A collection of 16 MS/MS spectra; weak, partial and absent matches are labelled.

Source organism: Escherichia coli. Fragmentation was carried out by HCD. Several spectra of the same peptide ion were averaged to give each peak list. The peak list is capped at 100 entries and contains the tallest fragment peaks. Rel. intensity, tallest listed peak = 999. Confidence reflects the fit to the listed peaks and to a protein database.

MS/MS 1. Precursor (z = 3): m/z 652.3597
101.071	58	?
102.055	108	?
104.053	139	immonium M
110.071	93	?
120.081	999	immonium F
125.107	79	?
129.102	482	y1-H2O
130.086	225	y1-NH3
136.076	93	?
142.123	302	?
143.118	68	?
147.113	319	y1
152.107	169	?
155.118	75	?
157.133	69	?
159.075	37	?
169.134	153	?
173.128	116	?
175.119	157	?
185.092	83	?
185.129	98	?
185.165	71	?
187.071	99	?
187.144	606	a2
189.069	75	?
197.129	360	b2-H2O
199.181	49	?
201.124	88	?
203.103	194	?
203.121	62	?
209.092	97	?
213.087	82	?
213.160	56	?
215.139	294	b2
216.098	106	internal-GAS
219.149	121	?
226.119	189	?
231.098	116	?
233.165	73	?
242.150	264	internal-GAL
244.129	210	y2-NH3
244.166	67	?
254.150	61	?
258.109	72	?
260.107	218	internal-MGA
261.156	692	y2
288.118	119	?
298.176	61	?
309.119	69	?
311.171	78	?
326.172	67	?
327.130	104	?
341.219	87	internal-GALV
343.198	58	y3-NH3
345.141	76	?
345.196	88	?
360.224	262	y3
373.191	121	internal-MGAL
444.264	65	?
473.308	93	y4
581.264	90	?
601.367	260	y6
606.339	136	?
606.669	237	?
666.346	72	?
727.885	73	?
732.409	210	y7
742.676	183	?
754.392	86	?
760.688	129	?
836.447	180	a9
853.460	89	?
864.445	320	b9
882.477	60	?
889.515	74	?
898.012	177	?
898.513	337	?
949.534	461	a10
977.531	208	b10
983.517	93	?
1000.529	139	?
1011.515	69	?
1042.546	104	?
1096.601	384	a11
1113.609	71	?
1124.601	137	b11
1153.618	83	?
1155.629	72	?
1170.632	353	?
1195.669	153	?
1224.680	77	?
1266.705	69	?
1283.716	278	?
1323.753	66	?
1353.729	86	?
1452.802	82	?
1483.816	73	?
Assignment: LTEGASILGLFVMGALVNK plus a sodium ion in place of a proton (+21.982 Da), site not determined, 99%

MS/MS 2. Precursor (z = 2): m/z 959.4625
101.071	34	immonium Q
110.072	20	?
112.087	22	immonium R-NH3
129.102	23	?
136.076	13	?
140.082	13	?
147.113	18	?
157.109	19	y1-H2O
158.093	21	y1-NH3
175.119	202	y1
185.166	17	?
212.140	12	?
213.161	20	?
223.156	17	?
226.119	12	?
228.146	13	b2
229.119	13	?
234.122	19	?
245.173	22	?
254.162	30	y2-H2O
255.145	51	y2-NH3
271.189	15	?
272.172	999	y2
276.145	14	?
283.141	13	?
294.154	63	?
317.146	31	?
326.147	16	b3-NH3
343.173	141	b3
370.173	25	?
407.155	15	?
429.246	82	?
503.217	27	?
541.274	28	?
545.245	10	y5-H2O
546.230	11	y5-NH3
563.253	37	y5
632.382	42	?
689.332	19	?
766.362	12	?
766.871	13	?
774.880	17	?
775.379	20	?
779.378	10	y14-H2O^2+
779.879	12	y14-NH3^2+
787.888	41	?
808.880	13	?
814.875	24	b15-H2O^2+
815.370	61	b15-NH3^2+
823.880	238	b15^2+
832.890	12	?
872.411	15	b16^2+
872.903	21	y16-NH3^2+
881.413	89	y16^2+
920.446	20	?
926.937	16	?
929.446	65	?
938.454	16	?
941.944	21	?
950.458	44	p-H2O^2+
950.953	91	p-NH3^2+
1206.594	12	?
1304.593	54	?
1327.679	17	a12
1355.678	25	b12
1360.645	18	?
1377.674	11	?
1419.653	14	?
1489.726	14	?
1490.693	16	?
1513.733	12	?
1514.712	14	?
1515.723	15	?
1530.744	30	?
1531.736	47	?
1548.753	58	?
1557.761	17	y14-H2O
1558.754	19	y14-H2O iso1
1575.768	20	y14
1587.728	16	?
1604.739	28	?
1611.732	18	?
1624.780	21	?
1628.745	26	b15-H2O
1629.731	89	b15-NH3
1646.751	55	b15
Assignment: RADQIQWSAGIEPGDPR + a sodium ion in place of a proton (+21.982 Da) (site open), 90%

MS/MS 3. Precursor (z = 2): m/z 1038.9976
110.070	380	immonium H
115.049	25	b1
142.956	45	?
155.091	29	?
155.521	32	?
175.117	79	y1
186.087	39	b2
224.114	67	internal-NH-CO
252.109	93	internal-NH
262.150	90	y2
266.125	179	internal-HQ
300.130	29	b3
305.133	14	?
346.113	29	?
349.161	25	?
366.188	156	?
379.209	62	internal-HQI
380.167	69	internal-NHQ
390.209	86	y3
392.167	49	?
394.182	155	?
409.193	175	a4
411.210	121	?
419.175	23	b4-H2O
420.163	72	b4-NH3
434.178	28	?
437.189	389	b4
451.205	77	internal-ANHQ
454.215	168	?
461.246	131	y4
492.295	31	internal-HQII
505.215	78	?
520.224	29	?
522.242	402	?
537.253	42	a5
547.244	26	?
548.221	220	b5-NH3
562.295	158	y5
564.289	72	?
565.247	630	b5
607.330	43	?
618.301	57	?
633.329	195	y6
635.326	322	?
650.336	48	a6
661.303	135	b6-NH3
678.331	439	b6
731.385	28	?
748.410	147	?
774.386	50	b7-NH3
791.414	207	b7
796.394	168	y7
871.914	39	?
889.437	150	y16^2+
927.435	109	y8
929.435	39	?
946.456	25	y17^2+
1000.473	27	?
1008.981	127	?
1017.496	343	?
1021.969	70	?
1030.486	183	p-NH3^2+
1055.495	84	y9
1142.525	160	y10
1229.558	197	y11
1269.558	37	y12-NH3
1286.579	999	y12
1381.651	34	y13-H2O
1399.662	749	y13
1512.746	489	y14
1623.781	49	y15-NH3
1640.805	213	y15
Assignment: [+43.0058]-AANHQIIGSSQMYATAQSR, 99%
Order not fixed by the main ion series: none

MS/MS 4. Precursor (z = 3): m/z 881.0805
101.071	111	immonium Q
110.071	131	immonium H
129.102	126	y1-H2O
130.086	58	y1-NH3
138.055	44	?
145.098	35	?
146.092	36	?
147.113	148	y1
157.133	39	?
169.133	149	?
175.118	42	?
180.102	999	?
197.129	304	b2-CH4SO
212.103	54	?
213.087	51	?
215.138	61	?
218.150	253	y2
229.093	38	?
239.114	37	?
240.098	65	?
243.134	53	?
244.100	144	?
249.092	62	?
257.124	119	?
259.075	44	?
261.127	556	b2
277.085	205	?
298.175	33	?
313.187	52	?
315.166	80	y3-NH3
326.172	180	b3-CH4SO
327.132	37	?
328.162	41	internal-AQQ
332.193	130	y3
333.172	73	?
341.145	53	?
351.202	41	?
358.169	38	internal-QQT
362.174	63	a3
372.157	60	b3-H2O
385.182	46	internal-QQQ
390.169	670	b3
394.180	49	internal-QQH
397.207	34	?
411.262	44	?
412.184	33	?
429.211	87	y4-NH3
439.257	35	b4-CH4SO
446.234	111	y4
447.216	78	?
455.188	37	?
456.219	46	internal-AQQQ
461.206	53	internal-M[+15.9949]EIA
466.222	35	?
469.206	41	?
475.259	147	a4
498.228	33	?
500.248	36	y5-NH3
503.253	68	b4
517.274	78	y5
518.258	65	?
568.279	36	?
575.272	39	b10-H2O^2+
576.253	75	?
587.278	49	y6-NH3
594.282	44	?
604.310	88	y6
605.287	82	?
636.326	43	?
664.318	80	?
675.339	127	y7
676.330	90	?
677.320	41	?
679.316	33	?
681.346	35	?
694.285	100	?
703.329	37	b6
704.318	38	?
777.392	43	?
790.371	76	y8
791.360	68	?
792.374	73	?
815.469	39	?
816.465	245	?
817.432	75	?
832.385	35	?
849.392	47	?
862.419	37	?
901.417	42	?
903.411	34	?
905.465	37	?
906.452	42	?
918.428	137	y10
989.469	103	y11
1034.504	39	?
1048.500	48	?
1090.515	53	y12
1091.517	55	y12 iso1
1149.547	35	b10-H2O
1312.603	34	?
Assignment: LM[+15.9949]EIAQ[+0.9840]QQHAQQQTAGADASANNAK, 25%; else LM[+15.9949]EIAQQQHAQQQ[+0.9840]TAGADASANNAK, 20%; else LM[+15.9949]EIAQQQHAQQ[+0.9840]QTAGADASANNAK, 20%; else LM[+15.9949]EIAQQQHAQ[+0.9840]QQTAGADASANNAK, 15%
The doubt is over which residue is modified.

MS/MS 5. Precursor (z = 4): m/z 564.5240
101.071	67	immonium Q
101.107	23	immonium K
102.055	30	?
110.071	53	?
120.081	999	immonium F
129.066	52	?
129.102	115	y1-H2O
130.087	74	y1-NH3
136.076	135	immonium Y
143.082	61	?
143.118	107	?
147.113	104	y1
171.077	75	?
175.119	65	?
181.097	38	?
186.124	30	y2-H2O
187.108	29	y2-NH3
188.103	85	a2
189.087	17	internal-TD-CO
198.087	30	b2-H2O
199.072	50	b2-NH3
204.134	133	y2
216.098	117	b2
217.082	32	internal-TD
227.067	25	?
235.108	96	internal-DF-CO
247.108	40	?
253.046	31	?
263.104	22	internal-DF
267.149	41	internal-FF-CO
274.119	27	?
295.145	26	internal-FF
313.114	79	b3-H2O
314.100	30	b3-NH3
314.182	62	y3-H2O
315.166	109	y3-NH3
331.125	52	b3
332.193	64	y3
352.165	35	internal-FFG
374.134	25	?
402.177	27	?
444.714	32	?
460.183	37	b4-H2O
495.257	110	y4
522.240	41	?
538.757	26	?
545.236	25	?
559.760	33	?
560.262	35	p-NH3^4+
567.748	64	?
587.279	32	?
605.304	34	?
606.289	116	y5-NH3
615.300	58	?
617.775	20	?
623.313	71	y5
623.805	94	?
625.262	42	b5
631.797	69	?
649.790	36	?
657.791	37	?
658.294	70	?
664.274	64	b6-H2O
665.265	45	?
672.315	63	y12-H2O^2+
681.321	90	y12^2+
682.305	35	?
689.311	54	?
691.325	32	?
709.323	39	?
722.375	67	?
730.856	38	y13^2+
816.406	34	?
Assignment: NTDFFGLVDGLNFAVQYQGK + a sodium ion in place of a proton (+21.982 Da) (site open), 99%

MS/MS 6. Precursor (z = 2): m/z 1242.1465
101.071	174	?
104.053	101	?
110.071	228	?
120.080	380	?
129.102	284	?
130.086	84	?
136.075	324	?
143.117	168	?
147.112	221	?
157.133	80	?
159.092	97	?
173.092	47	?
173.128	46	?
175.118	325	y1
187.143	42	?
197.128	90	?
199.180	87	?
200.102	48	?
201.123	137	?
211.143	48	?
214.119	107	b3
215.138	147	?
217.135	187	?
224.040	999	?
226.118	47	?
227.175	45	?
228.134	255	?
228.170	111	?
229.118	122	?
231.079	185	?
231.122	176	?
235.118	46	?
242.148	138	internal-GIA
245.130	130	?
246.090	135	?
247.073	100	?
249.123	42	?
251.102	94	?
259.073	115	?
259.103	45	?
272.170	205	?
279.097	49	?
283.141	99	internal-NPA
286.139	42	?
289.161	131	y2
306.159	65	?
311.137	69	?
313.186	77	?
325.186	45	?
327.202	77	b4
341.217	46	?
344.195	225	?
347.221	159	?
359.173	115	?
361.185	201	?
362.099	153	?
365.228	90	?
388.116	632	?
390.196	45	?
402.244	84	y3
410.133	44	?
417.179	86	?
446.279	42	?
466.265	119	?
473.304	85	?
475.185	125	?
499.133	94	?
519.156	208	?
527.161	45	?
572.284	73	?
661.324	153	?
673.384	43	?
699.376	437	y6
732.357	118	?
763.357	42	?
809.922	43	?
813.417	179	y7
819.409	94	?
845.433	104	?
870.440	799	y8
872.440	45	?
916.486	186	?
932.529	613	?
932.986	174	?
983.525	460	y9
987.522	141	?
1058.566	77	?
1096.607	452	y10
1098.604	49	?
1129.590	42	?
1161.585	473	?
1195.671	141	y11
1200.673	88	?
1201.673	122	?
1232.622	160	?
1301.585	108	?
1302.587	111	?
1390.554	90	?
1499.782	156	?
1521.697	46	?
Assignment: AAAIC[+57.0215]AERGIATCVLLGNPAEINR, 90%
Order not fixed by the main ion series: C5-C13, P19-E21

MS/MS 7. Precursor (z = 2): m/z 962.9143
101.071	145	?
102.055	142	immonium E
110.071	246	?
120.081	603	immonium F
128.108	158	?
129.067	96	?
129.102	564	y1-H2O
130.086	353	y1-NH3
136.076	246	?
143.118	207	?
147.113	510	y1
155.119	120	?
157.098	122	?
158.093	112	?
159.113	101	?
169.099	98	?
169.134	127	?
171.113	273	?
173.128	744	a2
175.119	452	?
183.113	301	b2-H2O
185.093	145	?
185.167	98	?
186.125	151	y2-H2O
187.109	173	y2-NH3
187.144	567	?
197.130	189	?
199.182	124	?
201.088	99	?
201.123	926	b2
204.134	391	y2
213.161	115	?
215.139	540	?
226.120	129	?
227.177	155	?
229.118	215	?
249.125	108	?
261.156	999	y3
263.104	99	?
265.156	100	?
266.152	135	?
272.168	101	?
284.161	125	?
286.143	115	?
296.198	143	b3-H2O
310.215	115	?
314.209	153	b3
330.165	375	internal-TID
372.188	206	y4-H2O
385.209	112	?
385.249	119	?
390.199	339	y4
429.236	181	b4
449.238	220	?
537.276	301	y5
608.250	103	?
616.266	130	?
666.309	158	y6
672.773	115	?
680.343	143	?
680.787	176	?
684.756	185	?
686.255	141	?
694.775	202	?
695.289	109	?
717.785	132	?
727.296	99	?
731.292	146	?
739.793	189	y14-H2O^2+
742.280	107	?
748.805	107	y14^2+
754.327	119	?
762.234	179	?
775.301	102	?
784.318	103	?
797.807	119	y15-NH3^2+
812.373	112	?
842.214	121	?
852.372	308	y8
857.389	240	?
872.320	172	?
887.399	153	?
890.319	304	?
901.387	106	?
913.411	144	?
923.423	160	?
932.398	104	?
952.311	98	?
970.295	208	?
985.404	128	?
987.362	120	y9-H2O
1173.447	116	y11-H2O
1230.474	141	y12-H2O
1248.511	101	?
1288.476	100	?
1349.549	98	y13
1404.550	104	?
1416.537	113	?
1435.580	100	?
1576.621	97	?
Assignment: VTIDFTGSVDGEEFEGGK, carrying a potassium ion in place of a proton (+37.956 Da) at an undetermined site, 99%

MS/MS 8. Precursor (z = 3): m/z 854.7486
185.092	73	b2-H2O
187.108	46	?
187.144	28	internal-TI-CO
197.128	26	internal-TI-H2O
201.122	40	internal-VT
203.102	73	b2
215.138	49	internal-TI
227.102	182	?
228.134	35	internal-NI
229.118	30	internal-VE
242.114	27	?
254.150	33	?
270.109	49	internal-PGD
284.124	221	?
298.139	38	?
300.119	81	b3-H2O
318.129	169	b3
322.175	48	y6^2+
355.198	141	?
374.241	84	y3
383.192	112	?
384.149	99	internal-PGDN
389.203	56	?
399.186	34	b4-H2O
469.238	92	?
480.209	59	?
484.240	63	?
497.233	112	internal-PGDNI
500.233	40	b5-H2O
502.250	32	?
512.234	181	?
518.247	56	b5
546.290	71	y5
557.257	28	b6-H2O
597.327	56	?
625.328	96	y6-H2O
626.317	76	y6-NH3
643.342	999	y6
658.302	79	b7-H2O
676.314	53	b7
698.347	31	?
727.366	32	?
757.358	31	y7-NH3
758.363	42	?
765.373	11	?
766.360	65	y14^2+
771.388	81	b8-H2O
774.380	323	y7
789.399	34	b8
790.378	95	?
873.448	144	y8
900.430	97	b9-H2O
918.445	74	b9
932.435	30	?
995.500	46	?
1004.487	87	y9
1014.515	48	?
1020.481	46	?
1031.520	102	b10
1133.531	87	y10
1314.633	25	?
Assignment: TTDVTGTIELPE[+15.9949]GVEMVMPGDNIK, 99%
Order not fixed by the main ion series: V4-T5, G6-T7, P11-V14, G20-D21, N22-K24

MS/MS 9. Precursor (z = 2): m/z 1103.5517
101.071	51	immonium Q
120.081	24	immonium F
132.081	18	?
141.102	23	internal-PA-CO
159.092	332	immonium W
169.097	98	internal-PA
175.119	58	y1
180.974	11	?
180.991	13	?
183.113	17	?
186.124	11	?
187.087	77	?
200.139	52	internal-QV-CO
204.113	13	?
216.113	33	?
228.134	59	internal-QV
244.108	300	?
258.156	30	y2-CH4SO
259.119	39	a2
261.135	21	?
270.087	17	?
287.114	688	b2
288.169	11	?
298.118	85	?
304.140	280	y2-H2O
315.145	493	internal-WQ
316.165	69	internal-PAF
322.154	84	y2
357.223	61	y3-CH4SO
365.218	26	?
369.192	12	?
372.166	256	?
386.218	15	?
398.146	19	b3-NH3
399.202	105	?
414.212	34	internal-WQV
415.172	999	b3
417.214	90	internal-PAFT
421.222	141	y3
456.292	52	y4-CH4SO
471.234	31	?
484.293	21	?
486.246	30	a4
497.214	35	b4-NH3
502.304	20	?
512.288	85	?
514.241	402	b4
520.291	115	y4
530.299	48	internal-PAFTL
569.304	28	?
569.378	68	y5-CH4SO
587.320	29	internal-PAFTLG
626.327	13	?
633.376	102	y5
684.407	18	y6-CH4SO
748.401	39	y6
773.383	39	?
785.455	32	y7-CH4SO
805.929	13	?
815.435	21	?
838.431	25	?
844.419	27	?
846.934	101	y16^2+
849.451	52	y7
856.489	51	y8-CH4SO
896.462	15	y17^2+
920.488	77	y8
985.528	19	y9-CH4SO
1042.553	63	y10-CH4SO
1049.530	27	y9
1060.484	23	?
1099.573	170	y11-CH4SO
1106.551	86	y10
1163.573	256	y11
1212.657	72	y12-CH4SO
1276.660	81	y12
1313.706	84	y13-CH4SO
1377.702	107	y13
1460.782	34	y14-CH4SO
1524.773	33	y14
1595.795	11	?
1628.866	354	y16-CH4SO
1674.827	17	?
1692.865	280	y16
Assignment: [+43.0058]-GWQVPAFTLGGEATDIVVM[+15.9949]R, 99%
Order not fixed by the main ion series: G1-W2, P5-A6

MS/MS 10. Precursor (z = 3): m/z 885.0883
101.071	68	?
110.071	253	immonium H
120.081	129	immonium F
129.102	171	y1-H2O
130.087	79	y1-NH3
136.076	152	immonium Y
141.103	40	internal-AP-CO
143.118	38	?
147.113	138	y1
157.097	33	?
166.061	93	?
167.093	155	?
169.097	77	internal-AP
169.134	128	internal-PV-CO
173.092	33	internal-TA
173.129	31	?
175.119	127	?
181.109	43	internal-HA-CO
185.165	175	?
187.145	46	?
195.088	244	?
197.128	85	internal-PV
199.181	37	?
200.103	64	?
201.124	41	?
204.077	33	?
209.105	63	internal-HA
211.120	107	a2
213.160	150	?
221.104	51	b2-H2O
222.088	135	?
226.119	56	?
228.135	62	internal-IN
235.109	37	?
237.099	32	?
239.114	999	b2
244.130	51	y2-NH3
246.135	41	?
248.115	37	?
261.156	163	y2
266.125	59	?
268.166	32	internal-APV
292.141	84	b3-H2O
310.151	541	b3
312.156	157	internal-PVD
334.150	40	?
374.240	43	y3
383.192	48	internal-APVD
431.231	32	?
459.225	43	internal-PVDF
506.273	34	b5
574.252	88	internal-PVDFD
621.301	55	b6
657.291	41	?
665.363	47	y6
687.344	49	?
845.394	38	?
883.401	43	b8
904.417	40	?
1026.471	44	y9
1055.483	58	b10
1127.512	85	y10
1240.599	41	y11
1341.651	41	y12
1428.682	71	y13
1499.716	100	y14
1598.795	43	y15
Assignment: THAPVDFDTAVASTITSHDAGYINK with a sodium ion in place of a proton (+21.982 Da); the site is not settled, 99%

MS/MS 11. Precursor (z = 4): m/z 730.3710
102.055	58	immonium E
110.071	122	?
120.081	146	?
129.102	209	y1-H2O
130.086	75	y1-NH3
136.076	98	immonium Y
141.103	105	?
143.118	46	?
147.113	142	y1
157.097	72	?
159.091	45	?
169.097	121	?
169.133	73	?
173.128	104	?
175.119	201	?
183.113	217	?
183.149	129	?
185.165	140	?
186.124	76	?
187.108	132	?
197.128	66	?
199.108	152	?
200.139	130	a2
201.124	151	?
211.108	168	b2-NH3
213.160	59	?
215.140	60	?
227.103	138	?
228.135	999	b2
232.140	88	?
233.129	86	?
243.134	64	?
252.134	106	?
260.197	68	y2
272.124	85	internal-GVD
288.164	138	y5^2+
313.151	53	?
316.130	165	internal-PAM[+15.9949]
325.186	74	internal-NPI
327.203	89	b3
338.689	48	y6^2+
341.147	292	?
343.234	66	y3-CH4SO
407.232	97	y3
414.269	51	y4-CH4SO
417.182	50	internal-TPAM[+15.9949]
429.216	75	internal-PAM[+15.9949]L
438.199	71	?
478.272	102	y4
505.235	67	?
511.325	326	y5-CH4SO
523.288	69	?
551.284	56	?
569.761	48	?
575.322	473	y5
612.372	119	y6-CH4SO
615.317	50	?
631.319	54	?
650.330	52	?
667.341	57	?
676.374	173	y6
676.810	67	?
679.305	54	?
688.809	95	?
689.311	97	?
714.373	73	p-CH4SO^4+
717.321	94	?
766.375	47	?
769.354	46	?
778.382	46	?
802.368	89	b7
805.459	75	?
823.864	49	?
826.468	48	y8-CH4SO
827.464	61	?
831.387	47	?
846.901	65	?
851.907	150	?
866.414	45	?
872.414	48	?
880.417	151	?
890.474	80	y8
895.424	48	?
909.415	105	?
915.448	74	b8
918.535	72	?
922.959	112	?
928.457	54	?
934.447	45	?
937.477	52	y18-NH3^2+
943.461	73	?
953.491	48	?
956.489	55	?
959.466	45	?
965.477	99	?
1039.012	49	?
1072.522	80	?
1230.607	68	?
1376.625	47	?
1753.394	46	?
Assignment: LNVPENPIIPYIEGDGIGVDVTPAM[+15.9949]LK + a potassium ion in place of a proton (+37.956 Da) (site open), 90%

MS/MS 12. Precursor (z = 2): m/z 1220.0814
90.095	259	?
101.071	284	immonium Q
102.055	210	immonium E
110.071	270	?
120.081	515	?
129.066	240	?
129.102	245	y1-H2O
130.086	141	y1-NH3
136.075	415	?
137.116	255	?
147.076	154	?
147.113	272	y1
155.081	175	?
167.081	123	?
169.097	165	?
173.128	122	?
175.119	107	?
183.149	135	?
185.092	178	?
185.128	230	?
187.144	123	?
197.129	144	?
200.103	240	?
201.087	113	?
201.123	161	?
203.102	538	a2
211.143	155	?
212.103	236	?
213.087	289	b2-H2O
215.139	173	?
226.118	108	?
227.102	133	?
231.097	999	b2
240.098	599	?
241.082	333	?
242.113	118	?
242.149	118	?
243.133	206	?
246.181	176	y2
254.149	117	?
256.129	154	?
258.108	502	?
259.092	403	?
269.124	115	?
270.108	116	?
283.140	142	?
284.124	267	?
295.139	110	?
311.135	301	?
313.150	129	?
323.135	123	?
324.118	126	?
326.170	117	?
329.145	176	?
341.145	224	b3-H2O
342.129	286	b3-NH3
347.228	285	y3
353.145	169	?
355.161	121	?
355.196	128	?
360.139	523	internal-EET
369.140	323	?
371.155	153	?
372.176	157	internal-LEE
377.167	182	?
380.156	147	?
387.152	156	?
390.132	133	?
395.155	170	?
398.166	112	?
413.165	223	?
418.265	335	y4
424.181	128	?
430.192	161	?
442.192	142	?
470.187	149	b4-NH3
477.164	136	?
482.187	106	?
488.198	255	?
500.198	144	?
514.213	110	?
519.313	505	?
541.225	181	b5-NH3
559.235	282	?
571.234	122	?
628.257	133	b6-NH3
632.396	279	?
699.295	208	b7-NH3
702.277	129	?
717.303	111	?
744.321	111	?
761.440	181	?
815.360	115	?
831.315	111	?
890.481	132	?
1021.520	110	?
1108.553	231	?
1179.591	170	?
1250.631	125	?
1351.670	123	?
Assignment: TEQQASALEETAASMEQL[+31.9898]AATVK, 60%

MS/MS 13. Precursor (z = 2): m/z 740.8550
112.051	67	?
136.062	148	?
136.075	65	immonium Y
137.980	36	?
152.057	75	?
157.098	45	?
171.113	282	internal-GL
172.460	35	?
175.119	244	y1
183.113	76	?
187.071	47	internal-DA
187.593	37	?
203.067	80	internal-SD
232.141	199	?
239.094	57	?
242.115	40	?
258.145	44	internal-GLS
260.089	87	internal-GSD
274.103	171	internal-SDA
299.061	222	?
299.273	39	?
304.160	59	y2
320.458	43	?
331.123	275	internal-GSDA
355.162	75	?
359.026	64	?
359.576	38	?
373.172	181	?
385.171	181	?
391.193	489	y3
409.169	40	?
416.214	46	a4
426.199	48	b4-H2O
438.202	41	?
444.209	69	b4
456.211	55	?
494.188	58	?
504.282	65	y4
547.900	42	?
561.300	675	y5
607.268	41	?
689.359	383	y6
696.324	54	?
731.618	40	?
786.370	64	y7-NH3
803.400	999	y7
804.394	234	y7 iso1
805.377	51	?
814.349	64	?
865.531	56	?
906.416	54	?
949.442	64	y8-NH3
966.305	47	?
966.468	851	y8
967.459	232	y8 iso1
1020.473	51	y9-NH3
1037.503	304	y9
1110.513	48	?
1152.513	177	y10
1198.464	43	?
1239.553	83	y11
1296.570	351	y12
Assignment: [+71.0371]-IGSDAYNQGLSER, 99%
Order not fixed by the main ion series: none

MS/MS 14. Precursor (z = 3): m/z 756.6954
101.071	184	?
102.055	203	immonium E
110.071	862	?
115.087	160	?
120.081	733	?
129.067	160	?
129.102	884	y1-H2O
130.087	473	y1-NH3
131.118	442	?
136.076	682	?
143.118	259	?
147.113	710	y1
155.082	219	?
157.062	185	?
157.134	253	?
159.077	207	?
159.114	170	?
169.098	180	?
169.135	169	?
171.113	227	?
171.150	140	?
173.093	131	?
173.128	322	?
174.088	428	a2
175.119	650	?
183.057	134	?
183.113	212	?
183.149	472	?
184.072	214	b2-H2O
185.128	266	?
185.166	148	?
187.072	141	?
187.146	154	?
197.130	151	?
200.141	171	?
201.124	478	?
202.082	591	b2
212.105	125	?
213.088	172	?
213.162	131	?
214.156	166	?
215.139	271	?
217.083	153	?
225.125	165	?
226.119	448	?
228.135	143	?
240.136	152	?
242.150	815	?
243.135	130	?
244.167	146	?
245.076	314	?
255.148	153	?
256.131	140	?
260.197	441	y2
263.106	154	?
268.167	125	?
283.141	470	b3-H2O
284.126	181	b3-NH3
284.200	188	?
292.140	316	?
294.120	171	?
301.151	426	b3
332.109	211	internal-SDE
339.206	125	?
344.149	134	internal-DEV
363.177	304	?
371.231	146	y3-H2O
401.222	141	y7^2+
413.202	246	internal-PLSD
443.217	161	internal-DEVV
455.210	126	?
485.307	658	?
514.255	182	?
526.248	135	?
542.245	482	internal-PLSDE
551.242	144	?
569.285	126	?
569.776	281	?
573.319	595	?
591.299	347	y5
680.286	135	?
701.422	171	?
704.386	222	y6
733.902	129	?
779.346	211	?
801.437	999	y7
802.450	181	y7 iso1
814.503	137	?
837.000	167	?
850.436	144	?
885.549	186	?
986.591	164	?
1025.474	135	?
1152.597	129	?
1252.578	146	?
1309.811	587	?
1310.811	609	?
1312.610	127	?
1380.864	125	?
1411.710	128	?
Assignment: NSVIDEVVVC[+79.9663]DTIPLSDEIK, 90%
Order not fixed by the main ion series: N1-S2, I4-I13, S16-E18

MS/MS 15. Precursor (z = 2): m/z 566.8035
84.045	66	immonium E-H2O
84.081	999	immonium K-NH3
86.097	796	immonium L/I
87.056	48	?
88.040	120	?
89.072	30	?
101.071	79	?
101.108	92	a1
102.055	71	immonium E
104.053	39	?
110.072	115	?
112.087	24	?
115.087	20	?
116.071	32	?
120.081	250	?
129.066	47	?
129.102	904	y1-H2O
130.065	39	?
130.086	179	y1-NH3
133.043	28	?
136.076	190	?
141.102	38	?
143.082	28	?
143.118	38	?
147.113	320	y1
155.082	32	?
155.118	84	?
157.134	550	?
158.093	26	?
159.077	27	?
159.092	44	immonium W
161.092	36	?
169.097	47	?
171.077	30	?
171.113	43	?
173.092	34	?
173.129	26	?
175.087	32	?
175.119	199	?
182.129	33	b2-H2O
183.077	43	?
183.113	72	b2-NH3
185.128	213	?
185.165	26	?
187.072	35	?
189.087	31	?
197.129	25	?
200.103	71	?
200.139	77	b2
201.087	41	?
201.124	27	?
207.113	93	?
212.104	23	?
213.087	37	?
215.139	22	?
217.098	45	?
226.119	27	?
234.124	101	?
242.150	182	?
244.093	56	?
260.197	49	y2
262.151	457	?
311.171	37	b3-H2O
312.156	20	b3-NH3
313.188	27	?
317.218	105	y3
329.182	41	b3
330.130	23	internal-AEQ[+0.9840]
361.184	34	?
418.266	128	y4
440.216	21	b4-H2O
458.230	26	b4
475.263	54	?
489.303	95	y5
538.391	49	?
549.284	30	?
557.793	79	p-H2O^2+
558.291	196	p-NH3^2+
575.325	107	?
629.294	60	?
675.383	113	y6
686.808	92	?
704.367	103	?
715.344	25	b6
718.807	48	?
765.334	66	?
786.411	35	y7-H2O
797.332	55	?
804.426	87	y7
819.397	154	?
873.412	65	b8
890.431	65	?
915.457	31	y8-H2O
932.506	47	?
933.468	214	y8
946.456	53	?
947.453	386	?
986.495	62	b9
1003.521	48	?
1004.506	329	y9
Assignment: KAEQ[+0.9840]WATGLK, 99%
Order not fixed by the main ion series: none

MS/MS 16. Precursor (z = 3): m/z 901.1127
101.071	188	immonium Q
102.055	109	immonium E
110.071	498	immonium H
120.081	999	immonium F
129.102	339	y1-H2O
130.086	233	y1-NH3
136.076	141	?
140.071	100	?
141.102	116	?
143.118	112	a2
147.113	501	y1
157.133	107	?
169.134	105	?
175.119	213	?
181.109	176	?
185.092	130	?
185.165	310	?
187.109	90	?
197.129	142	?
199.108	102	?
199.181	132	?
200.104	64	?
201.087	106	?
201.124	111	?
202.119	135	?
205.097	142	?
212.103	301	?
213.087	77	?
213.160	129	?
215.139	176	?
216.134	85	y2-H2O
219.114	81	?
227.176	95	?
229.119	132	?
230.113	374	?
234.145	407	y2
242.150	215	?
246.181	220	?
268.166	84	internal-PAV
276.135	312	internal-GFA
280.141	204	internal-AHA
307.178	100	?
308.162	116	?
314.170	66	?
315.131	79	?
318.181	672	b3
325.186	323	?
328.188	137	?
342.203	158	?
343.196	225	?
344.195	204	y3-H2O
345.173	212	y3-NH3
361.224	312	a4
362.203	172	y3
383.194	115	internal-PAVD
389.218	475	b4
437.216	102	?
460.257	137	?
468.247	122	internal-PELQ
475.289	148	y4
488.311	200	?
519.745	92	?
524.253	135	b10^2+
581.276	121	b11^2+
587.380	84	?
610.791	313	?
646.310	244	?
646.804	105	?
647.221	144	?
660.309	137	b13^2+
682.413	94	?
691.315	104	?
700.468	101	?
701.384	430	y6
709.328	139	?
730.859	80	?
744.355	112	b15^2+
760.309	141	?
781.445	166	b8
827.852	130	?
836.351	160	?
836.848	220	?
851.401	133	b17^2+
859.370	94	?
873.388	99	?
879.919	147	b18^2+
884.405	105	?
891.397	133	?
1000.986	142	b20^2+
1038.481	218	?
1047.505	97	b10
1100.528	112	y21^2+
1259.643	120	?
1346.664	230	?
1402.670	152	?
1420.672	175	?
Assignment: LGFAIAHALDNSAPAVDGIEPELQSK + a potassium ion in place of a proton (+37.956 Da) (site open), 99%